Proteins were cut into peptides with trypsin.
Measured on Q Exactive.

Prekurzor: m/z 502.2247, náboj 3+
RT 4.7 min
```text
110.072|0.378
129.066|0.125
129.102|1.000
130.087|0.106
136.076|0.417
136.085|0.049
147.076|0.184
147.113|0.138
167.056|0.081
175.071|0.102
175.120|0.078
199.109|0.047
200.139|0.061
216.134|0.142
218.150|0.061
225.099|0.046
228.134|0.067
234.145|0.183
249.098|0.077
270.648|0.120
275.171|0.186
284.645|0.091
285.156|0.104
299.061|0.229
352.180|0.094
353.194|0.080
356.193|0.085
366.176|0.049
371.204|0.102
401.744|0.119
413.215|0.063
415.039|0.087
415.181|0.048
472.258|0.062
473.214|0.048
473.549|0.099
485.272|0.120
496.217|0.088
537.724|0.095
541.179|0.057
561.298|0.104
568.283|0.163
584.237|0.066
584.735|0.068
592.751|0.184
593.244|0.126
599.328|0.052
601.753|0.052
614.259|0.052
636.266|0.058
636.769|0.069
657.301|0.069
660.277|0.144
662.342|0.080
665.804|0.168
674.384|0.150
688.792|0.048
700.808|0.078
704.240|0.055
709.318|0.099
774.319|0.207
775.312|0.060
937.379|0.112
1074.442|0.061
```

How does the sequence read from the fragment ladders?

Neutral precursor mass: 1503.652 Da, from m/z 502.2247 at charge 3+.

The y ions, taken from the C-terminus, build up from water plus a proton (19.018):
y1 147.113: +128.095 = K
y2 234.145: +87.032 = S
y3 371.204: +137.059 = H
y5 660.277: +289.073 = a gap (could be C(+57.02) + E, in either order)
y6 774.319: +114.042 = N
y7 937.379: +163.060 = Y
y8 1074.442: +137.063 = H
Delta mass, final y ion to intact peptide (MH+): 430.22 = residues left unassigned

From the N-terminus, the b series, with one proton (1.007) as its origin:
b2 175.071: +174.064 = possibly S + S
b? 568.283: +393.212 = residues left unassigned

Across the two ladders, b 175.071 to the complement of y 1074.442: 256.15 = a gap (could be K + Q, in either order)

So far the sequence reads {174.064}{256.15}HYN{289.073}HSK, with masses in place of the unread parts.

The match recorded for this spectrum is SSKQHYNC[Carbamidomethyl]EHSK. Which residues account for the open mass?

174.064 Da is SS, whose residues add up to 174.064.
256.15 Da is KQ, whose residues add up to 256.154.
289.073 Da is C[Carbamidomethyl]E, whose residues add up to 289.073.
Its calculated mass is 1503.652 Da, and the precursor gives 1503.652.

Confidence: 0.99
Annotation:
y1-H2O	129.102
Imm-Y	136.076
Imm-H	110.072
y6	774.319
a3	275.171
y9-H2O(2+)	592.751
a2	147.076
y2	234.145
y10(2+)	665.804
b5	568.283
y5	660.277
y2-H2O	216.134
y1	147.113
y9-NH3(2+)	593.244
y7	937.379
y1-NH3	130.087
b3-H2O	285.156
b2	175.071
y3	371.204
y11(2+)	709.318
y8(2+)	537.724
b5(2+)	284.645
precursor-H2O(3+)	496.217
y3-H2O	353.194
y11-NH3(2+)	700.808
b10(2+) iso1	636.769
b4-H2O	413.215
y8	1074.442
b10(2+)	636.266
int(NC[Carbamidomethyl]EH)	541.179
y9(2+)	601.753
b6(2+)	366.176
y11(3+)	473.214
int(HS)	225.099